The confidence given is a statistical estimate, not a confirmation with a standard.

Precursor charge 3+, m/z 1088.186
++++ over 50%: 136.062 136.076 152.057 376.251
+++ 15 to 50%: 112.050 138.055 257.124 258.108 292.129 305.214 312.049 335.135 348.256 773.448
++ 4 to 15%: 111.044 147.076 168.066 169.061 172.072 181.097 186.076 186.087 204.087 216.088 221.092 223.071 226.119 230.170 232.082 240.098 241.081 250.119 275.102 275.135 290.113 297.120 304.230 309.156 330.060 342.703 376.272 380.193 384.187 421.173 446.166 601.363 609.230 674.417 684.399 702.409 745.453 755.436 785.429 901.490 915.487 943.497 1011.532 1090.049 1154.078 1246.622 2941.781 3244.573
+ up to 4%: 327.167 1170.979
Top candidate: [TMTpro]-APQTAPSAQQQRPYGYEQGQYGNYQQ [probable]
Modified residues: a TMTpro tag on the N-terminus
Chemical formula: C136[13C]7H209N39[15N]2O47
Matched intensity: 49%
Backbone bonds with an ion: 7 of 25
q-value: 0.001
Source protein: Calcium-responsive transactivator (SS18L1, O75177)
Measured neutral mass: 3261.536 Da
Residues the ladder does not order: P2-Q3, P6-G15, Y16-Y24
Explained peaks:
| m/z | ion |
|---|---|
| 147.08 | y1 |
| 275.14 | y2 |
| 376.25 | b1 |
| 601.36 | b3 |
| 702.41 | b4 |
| 773.45 | b5 |
| 943.50 | b15++ |
| 257.12 | y2-H2O |
| 258.11 | y2-NH3 |
| 421.17 | y3-NH3 |
| 684.40 | b4-H2O |
| 755.44 | b5-H2O |
| 348.26 | a1 |
| 674.42 | a4 |
| 745.45 | a5 |
| 309.16 | PQT-H2O internal |
| 327.17 | PQT internal |
| 335.14 | YGN internal |
| 384.19 | PSAQ internal |
| 136.08 | imm Y |
| 305.21 | tag ion |

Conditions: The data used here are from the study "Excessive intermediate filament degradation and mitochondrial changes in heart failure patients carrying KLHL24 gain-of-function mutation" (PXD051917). The sample was prepared from Homo sapiens. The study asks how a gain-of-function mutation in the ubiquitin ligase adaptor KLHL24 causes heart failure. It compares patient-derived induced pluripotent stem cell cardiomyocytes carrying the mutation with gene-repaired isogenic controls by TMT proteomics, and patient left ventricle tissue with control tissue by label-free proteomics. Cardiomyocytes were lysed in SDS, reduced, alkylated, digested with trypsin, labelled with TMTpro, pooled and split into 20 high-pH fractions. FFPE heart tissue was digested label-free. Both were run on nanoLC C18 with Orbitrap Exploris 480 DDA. Digestion protease: trypsin. Which instrument and fragmentation? Orbitrap Exploris 480 and HCD.